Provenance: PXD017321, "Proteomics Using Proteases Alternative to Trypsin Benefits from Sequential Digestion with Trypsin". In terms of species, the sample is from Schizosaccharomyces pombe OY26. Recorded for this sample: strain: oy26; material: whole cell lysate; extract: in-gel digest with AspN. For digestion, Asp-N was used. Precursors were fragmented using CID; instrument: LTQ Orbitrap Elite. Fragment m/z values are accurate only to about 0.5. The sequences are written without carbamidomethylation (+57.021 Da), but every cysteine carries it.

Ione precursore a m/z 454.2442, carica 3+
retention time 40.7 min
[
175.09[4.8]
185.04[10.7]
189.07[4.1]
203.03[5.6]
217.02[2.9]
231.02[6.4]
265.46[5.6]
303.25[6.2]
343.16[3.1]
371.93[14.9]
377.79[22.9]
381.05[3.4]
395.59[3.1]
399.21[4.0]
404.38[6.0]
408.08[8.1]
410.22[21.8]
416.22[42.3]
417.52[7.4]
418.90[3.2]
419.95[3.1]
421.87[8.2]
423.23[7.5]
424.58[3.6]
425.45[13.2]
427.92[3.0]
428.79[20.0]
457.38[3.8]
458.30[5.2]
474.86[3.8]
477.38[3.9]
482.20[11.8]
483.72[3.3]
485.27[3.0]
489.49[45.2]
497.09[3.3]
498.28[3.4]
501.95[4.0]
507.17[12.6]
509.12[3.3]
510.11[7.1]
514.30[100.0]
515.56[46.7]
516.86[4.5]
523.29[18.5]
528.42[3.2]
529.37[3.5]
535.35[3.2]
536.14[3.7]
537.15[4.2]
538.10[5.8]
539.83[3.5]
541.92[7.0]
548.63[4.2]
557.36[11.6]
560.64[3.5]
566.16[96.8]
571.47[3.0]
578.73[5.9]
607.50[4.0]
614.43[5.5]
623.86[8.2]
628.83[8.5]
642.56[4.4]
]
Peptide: DDTNTREILKR [high]
Backbone bonds with an ion: 6 of 10; Protein: L-2-aminoadipate reductase (lys1, P40976); Residues: 1341-1351; Organism: Schizosaccharomyces pombe; Precursor neutral mass: 1359.711 Da; Residues whose order the peaks leave open: N4-E7
Labelled peaks:
ion	m/z
y1	175.09
y2	303.25
y3	416.22
y4	529.37
y8^2	515.56
y9^2	566.16
y9^3	377.79
b2	231.02